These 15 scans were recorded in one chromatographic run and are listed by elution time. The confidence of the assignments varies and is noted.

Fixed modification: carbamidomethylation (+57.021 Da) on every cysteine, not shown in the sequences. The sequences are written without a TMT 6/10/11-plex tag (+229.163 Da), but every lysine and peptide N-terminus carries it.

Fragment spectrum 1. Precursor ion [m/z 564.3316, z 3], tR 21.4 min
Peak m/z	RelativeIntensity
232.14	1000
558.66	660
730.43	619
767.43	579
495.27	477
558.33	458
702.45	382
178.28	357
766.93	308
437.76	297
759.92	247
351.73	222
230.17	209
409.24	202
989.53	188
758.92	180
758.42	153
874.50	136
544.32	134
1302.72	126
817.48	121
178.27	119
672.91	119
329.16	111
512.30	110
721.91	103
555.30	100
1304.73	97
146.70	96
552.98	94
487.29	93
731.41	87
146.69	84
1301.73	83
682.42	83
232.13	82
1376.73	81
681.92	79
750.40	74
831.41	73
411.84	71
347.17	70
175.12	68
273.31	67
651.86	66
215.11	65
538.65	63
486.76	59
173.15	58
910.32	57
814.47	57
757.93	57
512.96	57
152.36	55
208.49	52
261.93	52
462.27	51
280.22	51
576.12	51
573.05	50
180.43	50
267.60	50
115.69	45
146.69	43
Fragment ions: 175.12 [y1 +R]; 232.14 [y2 +G]; 989.53 [y7]; 495.27 [y7^2]; 702.45 [b2 +KD]; 351.73 [b2^2]; 817.48 [b3 +N[Deamidated]]; 409.24 [b3^2]; 874.50 [b4 +G]; 437.76 [b4^2]; 730.43 [b7^2 +KNN]; 215.11 [y2-NH3]; 329.16 [y3-NH3]; 486.76 [y7-NH3^2]; 721.91 [b7-NH3^2]; 558.33 [precursor-H2O^3]; 558.66 [precursor-NH3^3]; 230.17 [cleaved tag]
ID: KDN[Deamidated]GKNNGR [likely, 65%] or KDNGKNN[Deamidated]GR [unlikely, 30%]

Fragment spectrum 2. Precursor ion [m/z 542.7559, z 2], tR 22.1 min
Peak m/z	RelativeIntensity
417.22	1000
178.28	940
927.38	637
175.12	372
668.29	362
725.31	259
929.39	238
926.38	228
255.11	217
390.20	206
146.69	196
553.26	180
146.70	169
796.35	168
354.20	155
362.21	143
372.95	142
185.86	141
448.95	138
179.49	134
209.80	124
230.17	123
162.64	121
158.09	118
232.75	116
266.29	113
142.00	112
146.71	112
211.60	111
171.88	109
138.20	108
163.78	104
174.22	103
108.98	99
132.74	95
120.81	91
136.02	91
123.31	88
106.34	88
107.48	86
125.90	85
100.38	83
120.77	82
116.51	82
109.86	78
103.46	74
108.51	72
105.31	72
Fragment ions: 175.12 [y1 +R]; 417.22 [y4 +GAN]; 390.20 [b1 +C]; 553.26 [b2 +Y]; 668.29 [b3 +D]; 725.31 [b4 +G]; 796.35 [b5 +A]; 158.09 [y1-NH3]; 362.21 [a1]; 230.17 [cleaved tag]
ID: CYDGANR [confident, 98%]
Precursor mass error: +0.2 ppm | Bonds covered: 6 of 6

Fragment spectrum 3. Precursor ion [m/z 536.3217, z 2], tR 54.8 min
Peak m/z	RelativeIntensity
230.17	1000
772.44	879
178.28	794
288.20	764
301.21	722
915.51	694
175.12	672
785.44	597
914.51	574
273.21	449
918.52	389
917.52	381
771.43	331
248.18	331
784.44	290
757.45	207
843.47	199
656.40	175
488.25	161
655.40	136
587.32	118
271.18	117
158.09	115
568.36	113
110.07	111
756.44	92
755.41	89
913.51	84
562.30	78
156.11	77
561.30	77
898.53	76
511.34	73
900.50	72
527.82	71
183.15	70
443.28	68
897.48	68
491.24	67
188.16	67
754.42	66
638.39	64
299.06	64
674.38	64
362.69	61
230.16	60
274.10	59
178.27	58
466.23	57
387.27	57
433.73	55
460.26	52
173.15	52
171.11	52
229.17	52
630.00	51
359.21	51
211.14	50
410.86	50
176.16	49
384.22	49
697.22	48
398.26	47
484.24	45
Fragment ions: 175.12 [y1 +R]; 288.20 [y2 +L]; 561.30 [y5 +GSE]; 674.38 [y6 +L]; 771.43 [y7 +P]; 301.21 [b1 +A]; 398.26 [b2 +P]; 511.34 [b3 +L]; 568.36 [b4 +G]; 655.40 [b5 +S]; 784.44 [b6 +E]; 158.09 [y1-NH3]; 271.18 [y2-NH3]; 273.21 [a1]; 756.44 [a6]; 274.10 [int GSE]; 484.24 [int PLGSE]; 230.17 [cleaved tag]
ID: APLGSELR [confident, 99%]
Precursor mass error: +0.1 ppm | Bonds covered: 7 of 7

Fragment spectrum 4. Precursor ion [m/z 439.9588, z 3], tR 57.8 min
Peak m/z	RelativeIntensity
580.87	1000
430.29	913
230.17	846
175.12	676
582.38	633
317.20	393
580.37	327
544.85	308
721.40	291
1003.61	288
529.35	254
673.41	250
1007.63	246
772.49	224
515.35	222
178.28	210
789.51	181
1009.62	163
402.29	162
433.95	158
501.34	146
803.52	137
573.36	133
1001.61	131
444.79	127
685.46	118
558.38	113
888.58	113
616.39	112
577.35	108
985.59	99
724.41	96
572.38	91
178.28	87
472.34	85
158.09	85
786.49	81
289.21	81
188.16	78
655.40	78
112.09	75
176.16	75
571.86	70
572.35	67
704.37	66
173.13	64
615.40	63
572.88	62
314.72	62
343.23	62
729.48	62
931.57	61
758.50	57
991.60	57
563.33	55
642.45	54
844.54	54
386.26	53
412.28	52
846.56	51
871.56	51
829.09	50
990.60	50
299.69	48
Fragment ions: 175.12 [y1 +R]; 789.51 [y5]; 888.58 [y6 +V]; 444.79 [y6^2]; 501.34 [y7^2 +I]; 317.20 [b1 +S]; 430.29 [b2 +I]; 529.35 [b3 +V]; 616.39 [b4 +S]; 673.41 [b5 +G]; 786.49 [b6 +L]; 572.38 [b7^2 +K]; 158.09 [y1-NH3]; 515.35 [y2-NH3]; 314.72 [y3-NH3^2]; 685.46 [y4-NH3]; 343.23 [y4-NH3^2]; 772.49 [y5-NH3]; 386.26 [y5-H2O^2]; 871.56 [y6-NH3]; 412.28 [b2-H2O]; 655.40 [b5-H2O]; 289.21 [a1]; 402.29 [a2]; 758.50 [a6]; 433.95 [precursor-H2O^3]; 615.40 [int SGLK]; 112.09 [immonium R-NH3]; 230.17 [cleaved tag]
ID: SIVSGLKR [confident, 99%]
Precursor mass error: +0.0 ppm | Bonds covered: 7 of 7

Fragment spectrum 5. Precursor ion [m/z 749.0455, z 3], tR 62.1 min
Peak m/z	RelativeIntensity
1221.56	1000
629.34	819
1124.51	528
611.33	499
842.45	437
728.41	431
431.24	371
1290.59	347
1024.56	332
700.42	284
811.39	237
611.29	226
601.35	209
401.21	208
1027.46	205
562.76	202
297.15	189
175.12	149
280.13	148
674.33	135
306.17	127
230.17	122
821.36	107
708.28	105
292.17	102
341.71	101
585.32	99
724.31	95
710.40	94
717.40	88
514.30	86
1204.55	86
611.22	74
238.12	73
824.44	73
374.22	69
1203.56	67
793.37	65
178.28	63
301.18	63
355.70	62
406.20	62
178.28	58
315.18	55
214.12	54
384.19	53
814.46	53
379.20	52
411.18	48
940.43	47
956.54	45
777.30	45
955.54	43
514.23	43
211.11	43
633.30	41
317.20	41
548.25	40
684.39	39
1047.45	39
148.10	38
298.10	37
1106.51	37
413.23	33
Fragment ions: no ion series assigned
ID: no reliable match

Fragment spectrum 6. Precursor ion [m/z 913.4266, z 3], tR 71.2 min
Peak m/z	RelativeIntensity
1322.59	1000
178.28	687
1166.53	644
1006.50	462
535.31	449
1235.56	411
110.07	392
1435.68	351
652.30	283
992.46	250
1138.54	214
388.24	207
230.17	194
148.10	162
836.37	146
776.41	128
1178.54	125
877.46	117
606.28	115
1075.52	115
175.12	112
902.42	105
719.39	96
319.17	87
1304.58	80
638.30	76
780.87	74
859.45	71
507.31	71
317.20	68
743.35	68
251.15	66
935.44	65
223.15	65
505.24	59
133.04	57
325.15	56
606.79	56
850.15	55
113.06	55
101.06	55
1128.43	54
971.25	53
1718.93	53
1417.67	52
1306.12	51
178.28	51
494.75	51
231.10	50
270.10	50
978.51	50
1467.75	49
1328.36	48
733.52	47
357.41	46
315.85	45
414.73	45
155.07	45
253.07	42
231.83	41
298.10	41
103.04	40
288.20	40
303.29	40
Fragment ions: 175.12 [y1 +R]; 319.17 [y3 +GS]; 505.24 [y5 +GE]; 606.28 [y6 +T]; 836.37 [y8 +TE]; 935.44 [y9 +V]; 992.46 [y10 +G]; 1178.54 [y11 +W]; 1235.56 [y12 +G]; 1322.59 [y13 +S]; 1435.68 [y14 +I]; 317.20 [b1 +S]; 388.24 [b2 +A]; 535.31 [b3 +F]; 719.39 [b5 +PS]; 776.41 [b6 +G]; 877.46 [b7 +T]; 1006.50 [b8 +E]; 1166.53 [b9 +C]; 652.30 [b10^2 +H]; 780.87 [b13^2 +ISG]; 902.42 [b15^2 +WG]; 1304.58 [y13-H2O]; 1417.67 [y14-H2O]; 859.45 [b7-H2O]; 743.35 [b12-H2O^2]; 507.31 [a3]; 978.51 [a8]; 1138.54 [a9]; 223.15 [int HI-CO]; 231.10 [int TE]; 251.15 [int HI]; 270.10 [int CH-CO]; 298.10 [int CH]; 110.07 [immonium H]; 133.04 [immonium C(cam)]; 230.17 [cleaved tag]
ID: SAFPSGTECHISGWGVTETGEGSR [confident, 99%]
Precursor mass error: -0.9 ppm | Bonds covered: 19 of 23

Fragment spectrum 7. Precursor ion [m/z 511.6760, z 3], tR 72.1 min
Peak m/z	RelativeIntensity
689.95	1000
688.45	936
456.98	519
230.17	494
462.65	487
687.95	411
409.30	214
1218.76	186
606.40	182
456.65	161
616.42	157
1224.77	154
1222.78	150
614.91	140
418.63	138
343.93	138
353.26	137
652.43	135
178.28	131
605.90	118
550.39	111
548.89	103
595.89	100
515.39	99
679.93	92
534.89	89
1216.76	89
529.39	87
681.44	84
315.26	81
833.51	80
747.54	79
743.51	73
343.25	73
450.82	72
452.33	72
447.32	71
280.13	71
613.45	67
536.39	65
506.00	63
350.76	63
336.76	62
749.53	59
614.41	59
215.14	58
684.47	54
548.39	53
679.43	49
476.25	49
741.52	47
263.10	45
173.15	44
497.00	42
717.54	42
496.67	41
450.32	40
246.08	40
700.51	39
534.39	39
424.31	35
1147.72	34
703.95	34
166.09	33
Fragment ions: 166.09 [y1 +F]; 280.13 [y2 +N]; 476.25 [y4 +PV]; 833.51 [y5 +K]; 595.89 [y6^2 +K]; 343.25 [b1 +L]; 700.51 [b2 +K]; 350.76 [b2^2]; 529.39 [b3^2 +K]; 684.47 [b6^2 +PVN]; 263.10 [y2-NH3]; 315.26 [a1]; 506.00 [precursor-NH3^3]; 230.17 [cleaved tag]
ID: LKKPVNF [possible, 60%]

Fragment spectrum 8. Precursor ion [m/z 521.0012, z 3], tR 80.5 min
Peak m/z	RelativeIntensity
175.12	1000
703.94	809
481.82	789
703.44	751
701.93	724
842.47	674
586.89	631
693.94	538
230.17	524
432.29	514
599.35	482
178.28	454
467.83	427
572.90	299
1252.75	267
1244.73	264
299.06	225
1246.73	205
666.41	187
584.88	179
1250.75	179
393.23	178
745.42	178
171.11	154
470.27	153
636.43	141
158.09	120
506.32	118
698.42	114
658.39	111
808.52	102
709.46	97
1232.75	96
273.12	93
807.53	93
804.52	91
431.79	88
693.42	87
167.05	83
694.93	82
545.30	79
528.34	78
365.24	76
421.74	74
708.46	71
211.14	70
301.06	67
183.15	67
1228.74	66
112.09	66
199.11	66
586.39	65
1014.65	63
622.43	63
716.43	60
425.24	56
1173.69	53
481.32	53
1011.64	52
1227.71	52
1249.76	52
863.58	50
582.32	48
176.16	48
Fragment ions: 175.12 [y1 +R]; 599.35 [y5]; 698.42 [y6 +V]; 528.34 [y7^2 +K]; 584.88 [y8^2 +L]; 393.23 [b1 +Y]; 506.32 [b2 +L]; 863.58 [b3 +K]; 432.29 [b3^2]; 481.82 [b4^2 +V]; 586.89 [b6^2 +PL]; 636.43 [b7^2 +V]; 693.94 [b8^2 +D]; 158.09 [y1-NH3]; 273.12 [y2-NH3]; 582.32 [y5-NH3]; 365.24 [a1]; 425.24 [int PLVD]; 112.09 [immonium R-NH3]; 230.17 [cleaved tag]
ID: YLKVPLVDR [confident, 99%]
Precursor mass error: +0.8 ppm | Bonds covered: 7 of 8

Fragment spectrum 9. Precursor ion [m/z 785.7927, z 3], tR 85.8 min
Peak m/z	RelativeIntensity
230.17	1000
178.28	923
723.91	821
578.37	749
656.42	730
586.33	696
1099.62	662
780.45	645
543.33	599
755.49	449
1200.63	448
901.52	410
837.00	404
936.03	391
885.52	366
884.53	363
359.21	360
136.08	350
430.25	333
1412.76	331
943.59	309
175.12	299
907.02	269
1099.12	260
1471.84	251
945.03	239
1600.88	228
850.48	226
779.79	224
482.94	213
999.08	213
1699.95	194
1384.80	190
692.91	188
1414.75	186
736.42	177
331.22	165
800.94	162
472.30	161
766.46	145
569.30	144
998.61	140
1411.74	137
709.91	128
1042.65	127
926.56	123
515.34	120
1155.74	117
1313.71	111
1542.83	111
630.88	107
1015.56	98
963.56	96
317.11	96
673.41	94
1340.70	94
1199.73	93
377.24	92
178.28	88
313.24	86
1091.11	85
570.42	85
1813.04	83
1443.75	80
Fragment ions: 175.12 [y1 +R]; 586.33 [y6]; 943.59 [y7 +K]; 472.30 [y7^2]; 1042.65 [y8 +V]; 1155.74 [y9 +L]; 578.37 [y9^2]; 1200.63 [b9]; 1313.71 [b10 +L]; 885.52 [b12^2 +VK]; 569.30 [y6-NH3]; 926.56 [y7-NH3]; 779.79 [precursor-H2O^3]; 570.42 [int LVK]; 230.17 [cleaved tag]
ID: VQLVETEGDLVKPGGSLR [likely, 70%]

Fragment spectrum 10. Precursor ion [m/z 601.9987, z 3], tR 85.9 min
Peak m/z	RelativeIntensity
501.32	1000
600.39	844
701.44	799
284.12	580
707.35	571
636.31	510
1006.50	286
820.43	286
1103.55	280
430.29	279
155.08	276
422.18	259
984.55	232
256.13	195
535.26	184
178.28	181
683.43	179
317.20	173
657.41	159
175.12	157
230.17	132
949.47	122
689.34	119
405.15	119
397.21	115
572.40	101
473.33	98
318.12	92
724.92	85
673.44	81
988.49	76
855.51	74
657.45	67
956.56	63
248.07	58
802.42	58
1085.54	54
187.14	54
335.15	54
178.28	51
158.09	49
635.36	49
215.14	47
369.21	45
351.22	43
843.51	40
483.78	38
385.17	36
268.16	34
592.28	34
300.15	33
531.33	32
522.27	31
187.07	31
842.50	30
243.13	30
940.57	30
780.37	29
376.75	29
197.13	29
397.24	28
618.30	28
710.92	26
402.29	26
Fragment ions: 175.12 [y1 +R]; 335.15 [y2 +C]; 422.18 [y3 +S]; 535.26 [y4 +I]; 636.31 [y5 +T]; 707.35 [y6 +A]; 820.43 [y7 +L]; 949.47 [y8 +E]; 1006.50 [y9 +G]; 1103.55 [y10 +P]; 317.20 [b1 +S]; 430.29 [b2 +L]; 501.32 [b3 +A]; 600.39 [b4 +V]; 701.44 [b5 +T]; 855.51 [b7 +PG]; 984.55 [b8 +E]; 158.09 [y1-NH3]; 318.12 [y2-NH3]; 405.15 [y3-NH3]; 618.30 [y5-H2O]; 689.34 [y6-H2O]; 802.42 [y7-H2O]; 988.49 [y9-H2O]; 1085.54 [y10-H2O]; 683.43 [b5-H2O]; 402.29 [a2]; 473.33 [a3]; 572.40 [a4]; 673.44 [a5]; 956.56 [a8]; 155.08 [int PG]; 187.07 [int GE]; 187.14 [int TI-CO]; 197.13 [int TI-H2O]; 215.14 [int TI]; 243.13 [int EL]; 248.07 [int SC]; 256.13 [int TPG]; 284.12 [int PGE]; 300.15 [int GEL]; 369.21 [int AVTP]; 385.17 [int TPGE]; 397.21 [int PGEL]; 230.17 [cleaved tag]
ID: SLAVTPGELATISCR [confident, 99%]
Precursor mass error: -1.1 ppm | Bonds covered: 14 of 14

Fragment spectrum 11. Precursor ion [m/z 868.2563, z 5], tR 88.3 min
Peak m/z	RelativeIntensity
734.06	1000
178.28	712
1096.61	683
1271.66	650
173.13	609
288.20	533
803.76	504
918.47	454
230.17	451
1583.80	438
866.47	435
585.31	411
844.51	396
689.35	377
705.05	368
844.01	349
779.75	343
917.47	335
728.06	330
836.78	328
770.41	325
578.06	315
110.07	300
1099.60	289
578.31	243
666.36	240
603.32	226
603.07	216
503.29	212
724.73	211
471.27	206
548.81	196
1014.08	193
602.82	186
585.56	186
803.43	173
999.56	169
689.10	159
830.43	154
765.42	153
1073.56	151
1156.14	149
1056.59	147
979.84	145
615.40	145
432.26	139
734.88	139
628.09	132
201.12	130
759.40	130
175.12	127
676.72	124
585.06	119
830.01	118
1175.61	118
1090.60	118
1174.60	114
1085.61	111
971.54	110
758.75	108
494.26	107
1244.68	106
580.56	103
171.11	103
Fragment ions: 175.12 [y1 +R]; 288.20 [y2 +L]; 759.40 [y6]; 830.43 [y7 +A]; 917.47 [y8 +S]; 1073.56 [y10 +GV]; 1174.60 [y11 +T]; 1271.66 [y12 +P]; 705.05 [b14^3]; 734.06 [b15^3 +S]; 779.75 [b16^3 +H]; 803.43 [b17^3 +A]; 918.47 [b20^3 +VMD]; 110.07 [immonium H]; 230.17 [cleaved tag]; 1175.61 [y11 iso1]
ID: ASYKPSKEESSSGSSHAVMDISLPTGVSANIEDLR [probable, 90%]
Precursor mass error: -0.3 ppm | Bonds covered: 13 of 34

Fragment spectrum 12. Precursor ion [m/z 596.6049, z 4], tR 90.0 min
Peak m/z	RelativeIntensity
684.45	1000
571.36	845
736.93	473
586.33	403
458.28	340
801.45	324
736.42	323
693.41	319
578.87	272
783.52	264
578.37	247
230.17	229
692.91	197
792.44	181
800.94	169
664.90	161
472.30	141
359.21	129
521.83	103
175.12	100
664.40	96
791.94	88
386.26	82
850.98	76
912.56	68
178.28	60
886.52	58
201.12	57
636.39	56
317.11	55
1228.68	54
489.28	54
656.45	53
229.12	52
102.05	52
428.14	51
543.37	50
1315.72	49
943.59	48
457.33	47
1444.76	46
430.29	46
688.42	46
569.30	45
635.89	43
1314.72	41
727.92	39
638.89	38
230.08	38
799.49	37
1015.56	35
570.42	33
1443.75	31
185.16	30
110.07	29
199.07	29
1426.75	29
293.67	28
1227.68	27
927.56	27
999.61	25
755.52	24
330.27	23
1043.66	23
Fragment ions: no ion series assigned
ID: no peptide assigned

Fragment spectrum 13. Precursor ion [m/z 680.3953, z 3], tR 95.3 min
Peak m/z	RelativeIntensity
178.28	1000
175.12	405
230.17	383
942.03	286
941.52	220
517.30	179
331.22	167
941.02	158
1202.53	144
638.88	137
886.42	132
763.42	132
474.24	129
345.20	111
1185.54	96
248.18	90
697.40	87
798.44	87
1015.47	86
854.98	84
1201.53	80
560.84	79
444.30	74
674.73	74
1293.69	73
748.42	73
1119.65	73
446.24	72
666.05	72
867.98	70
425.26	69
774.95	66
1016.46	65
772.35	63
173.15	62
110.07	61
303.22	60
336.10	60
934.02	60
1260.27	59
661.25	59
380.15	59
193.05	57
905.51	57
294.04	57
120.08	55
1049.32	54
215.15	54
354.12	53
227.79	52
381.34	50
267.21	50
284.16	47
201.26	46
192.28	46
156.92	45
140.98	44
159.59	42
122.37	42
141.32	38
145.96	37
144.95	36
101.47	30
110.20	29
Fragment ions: 175.12 [y1 +R]; 638.88 [y9^2]; 798.44 [y12^2 +FGD]; 854.98 [y13^2 +L]; 331.22 [b1 +T]; 444.30 [b2 +L]; 763.42 [b5 +FGD]; 560.84 [b6^2 +K]; 697.40 [b8^2 +LC]; 867.98 [b12-NH3^2]; 303.22 [a1]; 674.73 [precursor-NH3^3]; 474.24 [int LCTV]; 120.08 [immonium F]; 230.17 [cleaved tag]
ID: TLFGDKLCTVASLR [likely, 75%]

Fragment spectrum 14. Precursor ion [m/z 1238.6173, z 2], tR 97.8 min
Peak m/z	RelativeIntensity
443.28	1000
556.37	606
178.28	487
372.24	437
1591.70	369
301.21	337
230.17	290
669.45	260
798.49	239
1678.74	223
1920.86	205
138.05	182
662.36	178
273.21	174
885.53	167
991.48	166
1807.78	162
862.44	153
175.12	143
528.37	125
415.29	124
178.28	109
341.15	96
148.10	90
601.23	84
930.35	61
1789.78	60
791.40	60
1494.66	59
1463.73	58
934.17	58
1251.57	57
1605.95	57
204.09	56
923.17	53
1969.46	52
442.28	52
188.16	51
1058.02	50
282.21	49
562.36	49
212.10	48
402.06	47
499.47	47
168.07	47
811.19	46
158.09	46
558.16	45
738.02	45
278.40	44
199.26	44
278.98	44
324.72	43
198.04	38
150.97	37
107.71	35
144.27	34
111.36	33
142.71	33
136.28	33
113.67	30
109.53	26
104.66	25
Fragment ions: 175.12 [y1 +R]; 662.36 [y5]; 791.40 [y6 +E]; 862.44 [y7 +A]; 991.48 [y8 +E]; 1251.57 [y10 +ME]; 1494.66 [y13 +GGE]; 1591.70 [y14 +P]; 1678.74 [y15 +S]; 1807.78 [y16 +E]; 1920.86 [y17 +I]; 301.21 [b1 +A]; 372.24 [b2 +A]; 443.28 [b3 +A]; 556.37 [b4 +I]; 669.45 [b5 +I]; 798.49 [b6 +E]; 885.53 [b7 +S]; 158.09 [y1-NH3]; 1789.78 [y16-H2O]; 273.21 [a1]; 415.29 [a3]; 528.37 [a4]; 212.10 [int PGG]; 341.15 [int PGGE]; 601.23 [int PGGEME]; 230.17 [cleaved tag]
ID: AAAIIESPGGEMEEAELTSWR [confident, 99%]
Precursor mass error: +1.9 ppm | Bonds covered: 14 of 20

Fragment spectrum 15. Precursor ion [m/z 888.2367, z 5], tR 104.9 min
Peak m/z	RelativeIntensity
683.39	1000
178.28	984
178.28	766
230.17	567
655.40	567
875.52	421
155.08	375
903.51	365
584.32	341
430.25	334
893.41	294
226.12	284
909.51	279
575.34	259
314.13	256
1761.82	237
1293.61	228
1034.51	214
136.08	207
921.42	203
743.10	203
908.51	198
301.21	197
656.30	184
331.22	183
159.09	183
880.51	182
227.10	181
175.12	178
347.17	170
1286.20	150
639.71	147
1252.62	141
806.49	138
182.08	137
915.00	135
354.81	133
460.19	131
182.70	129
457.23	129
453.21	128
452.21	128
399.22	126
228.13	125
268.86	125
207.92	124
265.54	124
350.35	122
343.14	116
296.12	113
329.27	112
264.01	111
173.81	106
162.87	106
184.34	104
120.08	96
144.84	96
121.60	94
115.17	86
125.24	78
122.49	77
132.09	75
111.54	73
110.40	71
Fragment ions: 175.12 [y1 +R]; 921.42 [y7]; 1034.51 [y8 +I]; 1293.61 [y10 +QM]; 1761.82 [y15]; 331.22 [b1 +T]; 575.34 [b3 +PF]; 903.51 [b6 +ITN]; 452.21 [y7-H2O^2]; 875.52 [a6]; 120.08 [immonium F]; 136.08 [immonium Y]; 230.17 [cleaved tag]
ID: TPFITNPGYDTGN[Deamidated]GIQLPGTSGQQPSVGQQMIFEEHGFR isolated at M+1 [possible, 50%]

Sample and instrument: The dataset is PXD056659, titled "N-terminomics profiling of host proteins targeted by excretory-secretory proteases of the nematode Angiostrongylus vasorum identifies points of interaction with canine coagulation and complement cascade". Species in the dataset: Canis lupus familiaris and Angiostrongylus vasorum. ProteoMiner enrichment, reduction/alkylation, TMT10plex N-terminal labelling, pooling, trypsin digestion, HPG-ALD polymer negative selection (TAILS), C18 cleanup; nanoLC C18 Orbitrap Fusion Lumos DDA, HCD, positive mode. Recorded for this sample: material: serum; health: healthy; tmt channels: Angiostrongylus vasorum ESP-treated and PBS control, 5 dogs each; extract: post-polymer N-terminal peptides (TAILS). Digestion enzyme: trypsin. Spectra were recorded on Orbitrap Fusion Lumos using HCD fragmentation.